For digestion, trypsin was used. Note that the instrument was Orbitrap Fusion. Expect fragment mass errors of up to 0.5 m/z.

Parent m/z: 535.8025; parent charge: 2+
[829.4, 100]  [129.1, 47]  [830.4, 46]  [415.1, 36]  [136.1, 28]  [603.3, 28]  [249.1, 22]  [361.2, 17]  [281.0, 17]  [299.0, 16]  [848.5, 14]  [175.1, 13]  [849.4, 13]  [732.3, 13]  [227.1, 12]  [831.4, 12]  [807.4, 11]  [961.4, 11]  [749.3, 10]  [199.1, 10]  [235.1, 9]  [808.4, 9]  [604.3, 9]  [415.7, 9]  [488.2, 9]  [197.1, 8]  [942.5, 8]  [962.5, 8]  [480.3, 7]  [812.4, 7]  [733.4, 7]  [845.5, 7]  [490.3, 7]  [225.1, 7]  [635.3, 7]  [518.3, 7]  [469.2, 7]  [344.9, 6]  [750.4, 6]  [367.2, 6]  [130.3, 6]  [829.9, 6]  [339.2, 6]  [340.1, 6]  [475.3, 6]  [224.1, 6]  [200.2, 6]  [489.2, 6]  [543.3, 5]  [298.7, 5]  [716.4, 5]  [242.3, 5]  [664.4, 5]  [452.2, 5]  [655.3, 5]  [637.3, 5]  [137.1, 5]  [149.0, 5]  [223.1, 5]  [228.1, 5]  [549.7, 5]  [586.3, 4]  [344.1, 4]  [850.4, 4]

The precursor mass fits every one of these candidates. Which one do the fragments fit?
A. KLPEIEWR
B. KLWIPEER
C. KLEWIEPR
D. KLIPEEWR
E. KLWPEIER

A. Number of matched b and y ions: 12 for A, 5 for B, 5 for C, 10 for D and 5 for E.

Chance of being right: 99%
Fragment annotation: 829.4 [y6], 415.1 [y6²⁺], 603.3 [y4], 361.2 [y2], 175.1 [y1], 732.3 [y5], 604.3 [y4+i], 942.5 [y7], 812.4 [y6-NH3], 733.4 [y5+i], 490.3 [y3], 225.1 [b2-NH3], 339.2 [b3], 224.1 [b2-H2O], 242.3 [b2], 586.3 [y4-NH3], 344.1 [y2-NH3]